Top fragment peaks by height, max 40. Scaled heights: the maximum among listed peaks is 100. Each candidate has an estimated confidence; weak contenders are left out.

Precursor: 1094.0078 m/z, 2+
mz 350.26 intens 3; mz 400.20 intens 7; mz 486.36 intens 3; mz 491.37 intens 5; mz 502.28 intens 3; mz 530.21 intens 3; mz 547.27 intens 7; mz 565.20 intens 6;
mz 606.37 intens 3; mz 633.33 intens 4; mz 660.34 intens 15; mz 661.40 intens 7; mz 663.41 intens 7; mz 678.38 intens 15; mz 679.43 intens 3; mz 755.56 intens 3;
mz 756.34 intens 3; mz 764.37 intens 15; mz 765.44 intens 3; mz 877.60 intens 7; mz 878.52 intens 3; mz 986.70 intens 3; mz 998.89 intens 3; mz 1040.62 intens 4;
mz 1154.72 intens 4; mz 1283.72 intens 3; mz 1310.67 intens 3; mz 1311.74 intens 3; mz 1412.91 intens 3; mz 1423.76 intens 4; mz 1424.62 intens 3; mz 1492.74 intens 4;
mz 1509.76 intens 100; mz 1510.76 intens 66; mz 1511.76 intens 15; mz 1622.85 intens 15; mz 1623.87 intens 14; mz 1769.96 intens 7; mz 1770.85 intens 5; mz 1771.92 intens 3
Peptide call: SQMAFLPEENYITGDWTGK
Estimated confidence: 99%
Modified residues: none | Monoisotopic mass: 2185.9990 Da | Error: +0.9 ppm | Intensity explained: 87% | Bonds covered: 12 of 18 | Observed mass: 2186.001 Da | Order not shown by the fragments: S1-Q2, M3-A4, P7-E8, W16-K19
Peak labels: b4-H2O 400.20; y4 491.37; b5-H2O 547.27; b5 565.20; y5 606.37; b6-H2O 660.34; y6 663.41; b6 678.38; b6 iso1 679.43; y13(2+) 755.56; y7 764.37; y7 iso1 765.44; y8 877.60; y8 iso1 878.52; y17(2+) 986.70; y9 1040.62; y10 1154.72; y11 1283.72; b11 1310.67; b11 iso1 1311.74; b12 1423.76; b12 iso1 1424.62; y13-NH3 1492.74; y13 1509.76; y13 iso1 1510.76; y14 1622.85; y14 iso1 1623.87; y15 1769.96; y15 iso1 1770.85

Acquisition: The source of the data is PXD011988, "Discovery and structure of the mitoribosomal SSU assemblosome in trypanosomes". organism=Trypanosoma brucei brucei TREU927. Experimental condition: strain: TREU927; material: affinity-purified mitoribosomal small subunit assembly intermediate. The peptides result from digestion with trypsin. Spectra from LTQ Orbitrap Elite. The fragment scans are low resolution (about ±0.5 m/z).